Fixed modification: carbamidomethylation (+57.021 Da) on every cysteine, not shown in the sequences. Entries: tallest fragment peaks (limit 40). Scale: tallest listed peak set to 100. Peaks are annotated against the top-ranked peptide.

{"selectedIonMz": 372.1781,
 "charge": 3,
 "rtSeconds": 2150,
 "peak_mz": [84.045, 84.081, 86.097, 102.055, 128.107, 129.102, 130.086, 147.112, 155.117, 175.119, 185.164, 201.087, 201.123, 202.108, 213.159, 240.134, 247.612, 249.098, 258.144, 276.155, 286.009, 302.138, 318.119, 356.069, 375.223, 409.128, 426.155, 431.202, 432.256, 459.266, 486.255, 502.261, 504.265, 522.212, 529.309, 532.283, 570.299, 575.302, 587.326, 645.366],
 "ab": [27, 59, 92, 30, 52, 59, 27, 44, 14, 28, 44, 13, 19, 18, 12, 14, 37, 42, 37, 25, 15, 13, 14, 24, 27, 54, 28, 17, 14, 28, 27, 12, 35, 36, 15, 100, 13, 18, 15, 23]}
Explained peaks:
  84.045 imm. E-H2O
  84.081 imm. K-NH3
  86.097 imm. L/I
  102.055 a1
  129.102 y1-H2O
  130.086 y1-NH3
  147.112 y1
  201.087 AE internal
  249.098 b2-H2O
  258.144 y2-H2O
  276.155 y2
  375.223 y3
  409.128 b3-H2O
  486.255 y4-H2O
  504.265 y4
  522.212 b4-H2O
  575.302 y5
First choice: [Acetyl]-SHCIAEVEK, probable
Molecular formula: C46H75N13O17S; Backbone bonds with an ion: 5 of 8; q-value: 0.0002; Source protein: Albumin (ALB, P02769); Protein's organism: Bos taurus; Neutral mass: 1113.512 Da

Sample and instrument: Sample source (organism): Mus musculus. The sample: material: whole brain lysate immunoprecipitate; treatment: anti-Gαo IP, GTPγS; dose: 100 µM nucleotide; extract: gel plug in-gel tryptic digest. The digestion used trypsin. The experiment used Q Exactive Plus as its mass spectrometer.